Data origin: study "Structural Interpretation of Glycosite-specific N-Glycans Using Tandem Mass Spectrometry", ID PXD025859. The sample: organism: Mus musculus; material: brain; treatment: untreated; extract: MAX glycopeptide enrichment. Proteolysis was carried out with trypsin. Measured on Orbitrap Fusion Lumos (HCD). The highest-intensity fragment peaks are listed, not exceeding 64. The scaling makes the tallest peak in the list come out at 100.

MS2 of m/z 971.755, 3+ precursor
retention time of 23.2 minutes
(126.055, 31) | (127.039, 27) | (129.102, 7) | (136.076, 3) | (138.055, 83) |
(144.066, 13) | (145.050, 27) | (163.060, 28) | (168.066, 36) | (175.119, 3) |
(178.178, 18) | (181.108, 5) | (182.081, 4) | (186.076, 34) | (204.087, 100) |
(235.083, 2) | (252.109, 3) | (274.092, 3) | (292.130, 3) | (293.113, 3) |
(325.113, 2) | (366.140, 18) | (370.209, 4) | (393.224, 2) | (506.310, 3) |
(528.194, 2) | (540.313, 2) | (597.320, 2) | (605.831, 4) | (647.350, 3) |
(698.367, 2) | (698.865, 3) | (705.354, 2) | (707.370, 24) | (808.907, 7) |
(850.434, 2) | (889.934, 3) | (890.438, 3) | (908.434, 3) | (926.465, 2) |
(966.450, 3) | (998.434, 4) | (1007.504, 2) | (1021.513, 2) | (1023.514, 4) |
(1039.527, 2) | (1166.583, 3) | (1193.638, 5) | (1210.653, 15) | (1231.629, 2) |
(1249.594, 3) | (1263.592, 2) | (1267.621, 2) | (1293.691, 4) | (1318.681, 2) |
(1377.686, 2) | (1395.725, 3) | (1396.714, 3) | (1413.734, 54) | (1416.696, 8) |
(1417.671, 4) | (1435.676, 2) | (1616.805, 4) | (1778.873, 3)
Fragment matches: y6 705.354 | b4 393.224 | b5 506.310 | a2 129.102 | HexNAc fragment 138.055 | HexNAc fragment 144.066 | HexNAc-2H2O 168.066 | HexNAc-H2O 186.076 | HexNAc 204.087 | HexHexNAc 366.140 | Hex2HexNAc 528.194 | Y0++ 605.831 | Y1++ 707.370 | Y2++ 808.907 | Y3++ 889.934 | Y0 1210.653 | Y1 1413.734 | Y2 1616.805 | Y3 1778.873 | Y3++ iso1 890.438
Leading candidate: VGVHIN(HexNAc2Hex8)NTQTK
Probability: 0.90
Formula: C115H193N19O67 | Monoisotopic mass: 2912.2279 Da | Bonds covered: 2 of 10 | Protein match: Contactin-associated protein-like 2 (Cntnap2, Q9CPW0) | Position in protein: 431-441 | Species: Mus musculus | Observed mass: 2912.243 Da